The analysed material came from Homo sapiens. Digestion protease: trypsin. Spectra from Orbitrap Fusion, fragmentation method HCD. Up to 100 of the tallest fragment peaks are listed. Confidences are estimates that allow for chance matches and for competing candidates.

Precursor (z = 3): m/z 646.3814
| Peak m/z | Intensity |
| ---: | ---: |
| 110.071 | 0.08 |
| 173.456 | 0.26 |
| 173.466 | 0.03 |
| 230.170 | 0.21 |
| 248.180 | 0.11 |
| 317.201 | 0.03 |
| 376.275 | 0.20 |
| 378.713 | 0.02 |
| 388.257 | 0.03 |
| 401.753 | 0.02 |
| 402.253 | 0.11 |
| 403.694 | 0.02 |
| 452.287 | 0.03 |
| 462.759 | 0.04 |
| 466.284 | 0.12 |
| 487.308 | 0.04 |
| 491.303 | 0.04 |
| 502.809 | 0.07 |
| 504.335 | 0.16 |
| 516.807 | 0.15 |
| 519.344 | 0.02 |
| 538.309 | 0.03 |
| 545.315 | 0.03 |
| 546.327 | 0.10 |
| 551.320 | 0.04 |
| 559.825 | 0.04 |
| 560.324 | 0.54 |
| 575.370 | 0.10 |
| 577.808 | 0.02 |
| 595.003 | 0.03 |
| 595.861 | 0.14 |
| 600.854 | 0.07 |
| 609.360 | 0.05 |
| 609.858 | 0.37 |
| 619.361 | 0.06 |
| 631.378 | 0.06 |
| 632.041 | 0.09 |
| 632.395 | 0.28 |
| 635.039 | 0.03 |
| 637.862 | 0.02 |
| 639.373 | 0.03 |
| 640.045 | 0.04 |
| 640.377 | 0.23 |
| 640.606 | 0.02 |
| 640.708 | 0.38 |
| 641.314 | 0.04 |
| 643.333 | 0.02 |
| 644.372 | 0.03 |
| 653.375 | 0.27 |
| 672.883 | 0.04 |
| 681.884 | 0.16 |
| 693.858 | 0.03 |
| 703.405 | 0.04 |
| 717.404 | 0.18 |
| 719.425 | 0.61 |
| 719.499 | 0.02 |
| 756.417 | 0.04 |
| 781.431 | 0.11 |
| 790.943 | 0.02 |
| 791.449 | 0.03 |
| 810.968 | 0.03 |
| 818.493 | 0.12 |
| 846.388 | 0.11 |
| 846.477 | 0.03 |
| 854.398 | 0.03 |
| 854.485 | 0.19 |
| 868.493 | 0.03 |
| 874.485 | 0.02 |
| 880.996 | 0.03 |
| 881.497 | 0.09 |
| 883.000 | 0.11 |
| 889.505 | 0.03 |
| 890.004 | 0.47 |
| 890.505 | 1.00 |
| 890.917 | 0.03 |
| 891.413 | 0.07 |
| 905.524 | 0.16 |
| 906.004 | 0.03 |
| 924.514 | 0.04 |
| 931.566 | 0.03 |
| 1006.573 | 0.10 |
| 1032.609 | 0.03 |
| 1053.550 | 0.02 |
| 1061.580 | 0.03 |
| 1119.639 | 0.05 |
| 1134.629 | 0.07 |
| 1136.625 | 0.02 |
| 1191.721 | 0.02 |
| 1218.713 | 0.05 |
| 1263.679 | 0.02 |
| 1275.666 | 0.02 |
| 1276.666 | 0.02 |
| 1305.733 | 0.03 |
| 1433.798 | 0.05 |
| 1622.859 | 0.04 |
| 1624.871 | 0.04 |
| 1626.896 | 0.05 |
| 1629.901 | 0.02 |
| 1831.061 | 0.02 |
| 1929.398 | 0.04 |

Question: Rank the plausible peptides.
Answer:
* (+229.16)-SK(+229.16)EQTSVSGAQK(+229.16), confident

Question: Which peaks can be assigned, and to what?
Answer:
mz,ion
230.17,intact tag
317.20,b_1
376.28,y_1
402.25,b_3^2
466.28,b_4^2
487.31,y_2-NH3
504.34,y_2
516.81,b_5^2
551.32,b_6-H2O^2
560.32,b_6^2
575.37,y_3
600.85,b_7-H2O^2
609.86,b_7^2
632.40,y_4
640.38,prec-H2O^3
640.71,prec-NH3^3
644.37,b_8-H2O^2
653.38,b_8^2
672.88,b_9-H2O^2
681.88,b_9^2
717.40,b_10^2
719.43,y_5
781.43,b_11^2
810.97,y_11^2
818.49,y_6
905.52,y_7
931.57,b_4
1006.57,y_8
1032.61,b_5
1119.64,b_6
1134.63,y_9
1218.71,b_7
1263.68,y_10
1305.73,b_8
1433.80,b_10

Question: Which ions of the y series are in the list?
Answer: y1, y2, y3, y4, y5, y6, y7, y8, y9, y10 and y11.

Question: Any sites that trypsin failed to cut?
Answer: Yes, 1; the enzyme did not cut after K2.

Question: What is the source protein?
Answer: Semenogelin-1 (SEMG1, P04279), residues 172 to 183.